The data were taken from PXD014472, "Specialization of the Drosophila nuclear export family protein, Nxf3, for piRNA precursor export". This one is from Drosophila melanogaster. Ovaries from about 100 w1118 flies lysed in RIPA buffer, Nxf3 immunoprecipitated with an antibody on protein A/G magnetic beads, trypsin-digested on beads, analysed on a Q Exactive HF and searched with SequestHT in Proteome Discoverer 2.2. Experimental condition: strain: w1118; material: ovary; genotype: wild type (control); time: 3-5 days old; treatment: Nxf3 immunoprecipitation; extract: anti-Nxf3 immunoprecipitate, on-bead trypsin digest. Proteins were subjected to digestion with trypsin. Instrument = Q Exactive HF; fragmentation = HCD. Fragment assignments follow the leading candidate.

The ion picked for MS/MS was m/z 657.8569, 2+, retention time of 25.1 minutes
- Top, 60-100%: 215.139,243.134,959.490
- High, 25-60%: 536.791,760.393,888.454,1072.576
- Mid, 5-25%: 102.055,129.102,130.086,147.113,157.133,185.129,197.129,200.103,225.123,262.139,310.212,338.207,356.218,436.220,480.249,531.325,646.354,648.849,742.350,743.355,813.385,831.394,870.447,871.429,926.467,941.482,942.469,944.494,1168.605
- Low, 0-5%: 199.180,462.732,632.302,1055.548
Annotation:
- 147.113: y1
- 262.139: y2
- 531.325: y4
- 646.354: y5
- 760.393: y6
- 888.454: y7
- 959.490: y8
- 480.249: y8 2+
- 1072.576: y9
- 536.791: y9 2+
- 243.134: b2
- 356.218: b3
- 1168.605: b10
- 129.102: y1-H2O
- 130.086: y1-NH3
- 870.447: y7-H2O
- 871.429: y7-NH3
- 436.220: y7-NH3 2+
- 941.482: y8-H2O
- 942.469: y8-NH3
- 1055.548: y9-NH3
- 225.123: b2-H2O
- 338.207: b3-H2O
- 102.055: a1
- 215.139: a2
- 648.849: precursor-H2O 2+
- 157.133: int. IA-CO
- 185.129: int. IA
- 200.103: int. AQ
Ranking:
#1 ELIAQNDRLDK	99%
Modifications: none; Calculated monoisotopic mass: 1313.6939 Da; Precursor mass error: +4.0 ppm; Cleavages seen: 8 of 10; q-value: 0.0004; Precursor neutral mass: 1313.699 Da